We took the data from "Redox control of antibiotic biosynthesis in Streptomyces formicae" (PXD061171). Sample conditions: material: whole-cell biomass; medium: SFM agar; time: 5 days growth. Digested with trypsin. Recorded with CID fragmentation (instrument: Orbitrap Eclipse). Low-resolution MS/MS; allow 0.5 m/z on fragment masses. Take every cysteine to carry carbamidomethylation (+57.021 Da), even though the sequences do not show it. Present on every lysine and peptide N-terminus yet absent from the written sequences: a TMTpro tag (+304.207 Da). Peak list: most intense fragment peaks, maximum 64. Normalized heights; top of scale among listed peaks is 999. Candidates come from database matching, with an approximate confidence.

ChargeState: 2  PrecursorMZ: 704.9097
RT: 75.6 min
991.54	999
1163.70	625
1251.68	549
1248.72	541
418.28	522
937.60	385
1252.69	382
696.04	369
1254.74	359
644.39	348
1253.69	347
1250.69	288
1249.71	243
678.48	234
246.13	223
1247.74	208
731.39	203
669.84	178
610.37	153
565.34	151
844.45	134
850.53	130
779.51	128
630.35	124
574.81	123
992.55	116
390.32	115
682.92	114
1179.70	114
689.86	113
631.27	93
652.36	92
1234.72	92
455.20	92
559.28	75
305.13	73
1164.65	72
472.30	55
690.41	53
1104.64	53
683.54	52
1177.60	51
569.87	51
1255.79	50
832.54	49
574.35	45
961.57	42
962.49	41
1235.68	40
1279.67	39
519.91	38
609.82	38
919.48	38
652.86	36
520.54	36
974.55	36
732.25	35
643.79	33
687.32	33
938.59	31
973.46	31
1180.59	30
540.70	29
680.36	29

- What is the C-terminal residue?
  Arginine, R.

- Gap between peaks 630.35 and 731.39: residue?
  The gap comes to 101.04. The residue that fits is threonine (T), residue mass 101.05.

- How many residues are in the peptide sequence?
  It contains 10 residues.

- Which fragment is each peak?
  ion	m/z
y2 +AR	246.13
y4 +PE	472.30
y5 +S	559.28
y6 +A	630.35
y7 +T	731.39
y8 +L	844.45
y9 +F	991.54
b1 +I	418.28
b2 +F	565.34
b3 +L	678.48
b4 +T	779.51
b5 +A	850.53
b6 +S	937.60
b8 +PE	1163.70
b9 +A	1234.72
y4-NH3	455.20
y9-H2O	973.46
y9-NH3	974.55
b5-H2O	832.54
b6-H2O	919.48
a1	390.32
prec-H2O(2+)	696.04
y7 13C	732.25
b6 13C	938.59
y9 13C	992.55
b8 13C	1164.65
b9 13C	1235.68

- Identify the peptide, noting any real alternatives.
  IFLTASPEAR, probability 99%

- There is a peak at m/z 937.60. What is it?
  For m/z 937.60, the assignment is b6: the first 6 residues (IFLTAS), charge 1+.

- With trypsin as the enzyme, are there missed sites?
  None were missed.